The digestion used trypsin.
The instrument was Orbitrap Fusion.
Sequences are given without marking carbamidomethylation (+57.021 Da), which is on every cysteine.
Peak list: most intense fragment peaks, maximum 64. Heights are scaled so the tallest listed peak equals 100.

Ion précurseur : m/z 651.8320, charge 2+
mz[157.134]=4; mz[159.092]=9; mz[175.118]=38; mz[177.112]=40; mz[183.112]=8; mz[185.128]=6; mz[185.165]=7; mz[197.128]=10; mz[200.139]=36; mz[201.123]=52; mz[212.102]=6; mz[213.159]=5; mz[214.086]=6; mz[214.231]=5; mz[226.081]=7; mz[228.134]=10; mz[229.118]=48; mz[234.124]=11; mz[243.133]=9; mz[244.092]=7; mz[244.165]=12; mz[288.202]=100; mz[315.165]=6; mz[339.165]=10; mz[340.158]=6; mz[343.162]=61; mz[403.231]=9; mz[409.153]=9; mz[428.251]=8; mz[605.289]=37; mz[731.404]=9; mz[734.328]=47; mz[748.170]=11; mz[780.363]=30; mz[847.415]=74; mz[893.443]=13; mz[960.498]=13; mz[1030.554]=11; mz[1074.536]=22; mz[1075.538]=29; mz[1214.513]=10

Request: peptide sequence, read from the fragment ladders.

The precursor is at m/z 651.8320, its charge is 2+, and its neutral mass is 1301.649 Da.

y series, C-terminal end first, starting from the mass of water plus a proton (19.018):
y1 175.118: +156.100 = R
y2 288.202: +113.084 = L/I
y3 403.231: +115.029 = D
y5 605.289: +202.058 = a gap (could be A + M, or D + S, in either order)
y6 734.328: +129.039 = E
y7 847.415: +113.087 = L/I
y8 960.498: +113.083 = L/I
y9 1074.536: +114.038 = N
What is left from the last y ion to MH+: 228.12 = a gap (could be D + L/I, or E + V, in either order)

From the N-terminus, the b series, with one proton (1.007) as its origin:
b2 229.118: +228.111 = a gap (could be D + L/I, or E + V, or M + P, in either order)
b3 343.162: +114.044 = N

What the steps support is (228.111 Da)NLLE(202.058 Da)DLR; they leave the rest open. Mass does not tell L from I, so L stands for either.

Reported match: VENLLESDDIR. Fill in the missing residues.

228.111: VE, 228.111 by calculation
202.058: SD, 202.059 by calculation
Whole peptide: calculated 1301.646 Da, measured 1301.649.

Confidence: secure
Fragment assignments:
  175.118 y1
  200.139 internal NL-CO
  201.123 a2
  226.081 internal EN-H2O
  228.134 internal NL
  229.118 b2
  243.133 internal LE
  244.092 internal EN
  288.202 y2
  315.165 a3
  343.162 b3
  403.231 y3
  605.289 y5
  734.328 y6
  847.415 y7
  960.498 y8
  1074.536 y9
  1075.538 y9 iso1